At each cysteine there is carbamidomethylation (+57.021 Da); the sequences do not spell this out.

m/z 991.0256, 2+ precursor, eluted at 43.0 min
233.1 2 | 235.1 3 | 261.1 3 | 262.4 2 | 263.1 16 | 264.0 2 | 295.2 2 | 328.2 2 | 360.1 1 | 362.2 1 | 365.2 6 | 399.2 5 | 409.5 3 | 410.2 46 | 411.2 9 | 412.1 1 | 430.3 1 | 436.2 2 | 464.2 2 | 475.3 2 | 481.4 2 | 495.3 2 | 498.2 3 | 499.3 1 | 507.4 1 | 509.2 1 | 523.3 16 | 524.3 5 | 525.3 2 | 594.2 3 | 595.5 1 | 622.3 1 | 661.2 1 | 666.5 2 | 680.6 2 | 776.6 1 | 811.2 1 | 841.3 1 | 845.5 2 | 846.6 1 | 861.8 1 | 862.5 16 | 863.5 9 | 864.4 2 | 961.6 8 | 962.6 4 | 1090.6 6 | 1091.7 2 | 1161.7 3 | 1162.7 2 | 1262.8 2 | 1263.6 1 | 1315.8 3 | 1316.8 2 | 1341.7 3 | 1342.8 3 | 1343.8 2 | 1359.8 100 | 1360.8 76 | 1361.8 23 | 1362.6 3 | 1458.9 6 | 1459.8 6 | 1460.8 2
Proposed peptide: DFFLVPTAEVPVTNIYR (99%)
Calculated monoisotopic mass: 1980.0357 Da; Precursor mass error: +0.5 ppm; Share of listed intensity explained: 77%; Bond coverage: 9 of 16; Precursor neutral mass: 1980.037 Da; Residues the ladder does not order: D1-F2, P6-T7, P11-V12, T13-R17
Labelled peaks: y12 at 1359.8, y12+i at 1360.8, b3 at 410.2, b2 at 263.1, b4 at 523.3, y7 at 862.5, y7+i at 863.5, b3+i at 411.2, y8 at 961.6, y13+i at 1459.8, y9 at 1090.6, y13 at 1458.9, b4+i at 524.3, y8+i at 962.6, y12-H2O at 1341.7, y10 at 1161.7, b12 at 1315.8, a2 at 235.1, y7-NH3 at 845.5, y10+i at 1162.7, y8^2 at 481.4, y12^2 at 680.6, y9+i at 1091.7, b12+i at 1316.8, y7-NH3+i at 846.6

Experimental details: Sample conditions: organism: enrichment culture (Acetobacterium wieringae and Comamonas sp.); material: cells; medium: H2/bicarbonate minimal medium; treatment: isoprene; time: 10 days. enzyme=trypsin. Recorded with HCD fragmentation (instrument: Orbitrap Fusion Lumos). MS2 resolution: low (0.5 m/z tolerance).